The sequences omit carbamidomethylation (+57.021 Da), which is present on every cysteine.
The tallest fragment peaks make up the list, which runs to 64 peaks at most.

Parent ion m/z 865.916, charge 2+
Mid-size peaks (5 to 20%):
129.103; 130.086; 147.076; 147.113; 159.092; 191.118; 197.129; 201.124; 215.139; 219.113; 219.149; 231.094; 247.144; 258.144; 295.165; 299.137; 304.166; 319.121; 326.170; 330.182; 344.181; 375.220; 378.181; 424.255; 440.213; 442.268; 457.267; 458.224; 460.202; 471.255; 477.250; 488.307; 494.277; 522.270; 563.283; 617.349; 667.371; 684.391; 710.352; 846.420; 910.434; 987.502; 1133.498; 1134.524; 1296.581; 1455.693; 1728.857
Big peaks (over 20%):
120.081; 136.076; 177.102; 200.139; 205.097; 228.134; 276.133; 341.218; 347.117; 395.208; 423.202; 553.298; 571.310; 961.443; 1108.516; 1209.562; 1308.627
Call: GFAFVTFDNDEIVEK
Confidence: very high
Chemical formula: C80H115N17O26; Calculated mass: 1729.8199 Da; Matched intensity: 53%; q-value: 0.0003; Protein: RRM domain-containing protein (NEMVEDRAFT_v1g35532, A7RG33); Protein positions: 138-152; Neutral mass: 1729.817 Da; Stretches of unproven order: G1-F2, N9-D10, V13-E14
Peak identities:
| m/z | ion |
|---|---|
| 120.081 | imm F |
| 129.103 | y1-H2O |
| 130.086 | y1-NH3 |
| 147.113 | y1 |
| 177.102 | a2 |
| 191.118 | int. FA-CO |
| 201.124 | int. VT |
| 205.097 | b2 |
| 219.113 | int. FA |
| 219.149 | int. FV-CO |
| 247.144 | int. FV |
| 258.144 | y2-H2O |
| 276.133 | b3 |
| 375.220 | y3 |
| 395.208 | a4 |
| 423.202 | b4 |
| 488.307 | y4 |
| 494.277 | a5 |
| 522.270 | b5 |
| 617.349 | y5 |
| 846.420 | y7 |
| 961.443 | y8 |
| 1108.516 | y9 |
| 1209.562 | y10 |
| 1308.627 | y11 |

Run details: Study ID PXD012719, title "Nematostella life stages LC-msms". The sample derives from Nematostella vectensis. Proteolytic enzyme: trypsin. Source instrument: Q Exactive. Peaks come from MaxQuant's processed lists, in which most multiply charged fragments are given as 1+.